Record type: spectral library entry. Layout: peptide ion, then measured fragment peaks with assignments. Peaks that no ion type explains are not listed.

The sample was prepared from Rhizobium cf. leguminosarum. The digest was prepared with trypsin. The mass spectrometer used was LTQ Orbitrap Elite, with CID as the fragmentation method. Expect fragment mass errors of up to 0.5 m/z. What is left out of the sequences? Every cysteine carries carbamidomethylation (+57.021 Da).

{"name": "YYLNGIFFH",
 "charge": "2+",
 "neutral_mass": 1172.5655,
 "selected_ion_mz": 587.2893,
 "peaks": [[298.93, 44, "a2"], [326.95, 44, "b2"], [440.11, 10, "b3"], [450.09, 24, "y3"], [537.13, 4, "b4-NH3"], [554.09, 8, "b4"], [563.23, 4, "y4"], [578.18, 19, "parent-H2O 2+"], [594.11, 8, "b5-NH3"], [620.19, 22, "y5"], [707.32, 7, "b6-NH3"], [724.23, 9, "b6"], [734.23, 40, "y6"], [735.07, 4, "y6 isotope"], [830.36, 11, "y7-NH3"], [847.37, 100, "y7"], [848.36, 15, "y7 isotope"], [1010.48, 4, "y8"]]}
Confidence: confident

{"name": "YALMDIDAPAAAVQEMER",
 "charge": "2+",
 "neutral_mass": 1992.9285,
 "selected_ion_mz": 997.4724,
 "peaks": [[576.10, 6, "b5-H2O"], [594.03, 6, "b5"], [692.18, 9, "y5"], [707.17, 5, "b6"], [791.20, 7, "y6"], [822.19, 9, "b7"], [823.20, 4, "b7 isotope"], [862.21, 15, "y7"], [863.22, 5, "y7 isotope"], [880.32, 5, "y16 2+"], [893.24, 15, "b8"], [894.21, 5, "b8 isotope"], [933.26, 6, "y8"], [934.29, 4, "y8 isotope"], [1061.36, 4, "b10"], [1101.36, 100, "y10"], [1102.38, 52, "y10 isotope"], [1132.40, 5, "b11"], [1172.40, 27, "y11"], [1173.40, 17, "y11 isotope"], [1287.48, 33, "y12"], [1288.49, 22, "y12 isotope"], [1400.47, 19, "y13"], [1401.50, 10, "y13 isotope"], [1515.52, 11, "y14"], [1516.49, 9, "y14 isotope"]]}
Confidence: confident